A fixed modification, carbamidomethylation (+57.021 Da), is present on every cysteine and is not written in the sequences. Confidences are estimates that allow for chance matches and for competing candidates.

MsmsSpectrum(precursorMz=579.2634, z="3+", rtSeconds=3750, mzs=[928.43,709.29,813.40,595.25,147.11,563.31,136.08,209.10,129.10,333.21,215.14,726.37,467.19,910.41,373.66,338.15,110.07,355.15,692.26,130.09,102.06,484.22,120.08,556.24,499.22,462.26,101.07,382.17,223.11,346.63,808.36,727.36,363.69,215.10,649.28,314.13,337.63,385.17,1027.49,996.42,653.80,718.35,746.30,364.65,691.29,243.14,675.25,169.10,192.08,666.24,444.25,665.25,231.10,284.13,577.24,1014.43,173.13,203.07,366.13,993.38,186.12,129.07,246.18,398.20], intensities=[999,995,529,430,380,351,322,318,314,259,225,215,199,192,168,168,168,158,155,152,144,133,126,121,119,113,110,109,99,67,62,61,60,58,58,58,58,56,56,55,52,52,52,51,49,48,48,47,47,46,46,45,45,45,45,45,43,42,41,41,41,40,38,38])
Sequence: AHEEQNVDSYTESVK (high)
Modifications: none | Molecular formula: C72H110N20O30 | Calculated monoisotopic mass: 1734.7697 Da | Error: -0.7 ppm | Intensity explained: 75% | Backbone bonds with an ion: 13 of 14 | Source protein: Alpha-soluble NSF attachment protein (NAPA, P54920) | Protein positions: 250-264 | Organism: Homo sapiens | Neutral mass: 1734.768 Da | Stretches of unproven order: A1-H2
Assignments:
101.07: immonium Q
102.06: immonium E
110.07: immonium H
129.10: y1-H2O
130.09: y1-NH3
136.08: immonium Y
147.11: y1
203.07: DS internal
209.10: b2
215.10: VD internal
231.10: TE internal
246.18: y2
333.21: y3
338.15: b3
346.63: b6-NH3++
355.15: b6++
363.69: y6++
366.13: DSY internal
398.20: y7-H2O++
444.25: y4-H2O
462.26: y4
467.19: b4
563.31: y5
577.24: b5-H2O
595.25: b5
691.29: b6-H2O
692.26: b6-NH3
709.29: b6
726.37: y6
808.36: b7
813.40: y7
928.43: y8
1027.49: y9

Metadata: The material is from Homo sapiens. Experimental condition: method: Q Exactive, LC-MS/MS. Method used for fragmentation: HCD.